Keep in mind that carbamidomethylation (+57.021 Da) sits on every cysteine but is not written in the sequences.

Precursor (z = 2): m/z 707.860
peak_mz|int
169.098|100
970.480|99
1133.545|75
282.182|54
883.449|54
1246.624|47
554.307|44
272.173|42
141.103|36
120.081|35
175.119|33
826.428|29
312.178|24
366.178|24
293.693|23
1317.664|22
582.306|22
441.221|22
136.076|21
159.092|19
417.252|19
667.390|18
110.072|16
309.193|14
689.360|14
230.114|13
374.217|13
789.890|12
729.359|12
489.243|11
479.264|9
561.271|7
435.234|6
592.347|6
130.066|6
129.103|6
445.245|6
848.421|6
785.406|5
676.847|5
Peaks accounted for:
F immonium: 120.081
Y immonium: 136.076
a2: 141.103
b2: 169.098
y1: 175.119
b3: 282.182
a4: 417.252
b4: 445.245
y4: 582.306
y6: 826.428
y7: 883.449
y8: 970.480
y9: 1133.545
y10: 1246.624
y11: 1317.664
ID: PALYSGPFPFYR 99%
PTMs: none; Chemical formula: C71H95N15O16; Intensity explained: 63%; Bond coverage: 8 of 11; Protein match: Decapping and exoribonuclease protein (DXO, O77932); Location: 33-44; Taxon: Homo sapiens; Observed mass: 1413.705 Da; Order not fixed by the main ion series: P7-F8, P9-Y11

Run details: Organism(s): Homo sapiens. Which fragmentation method? HCD.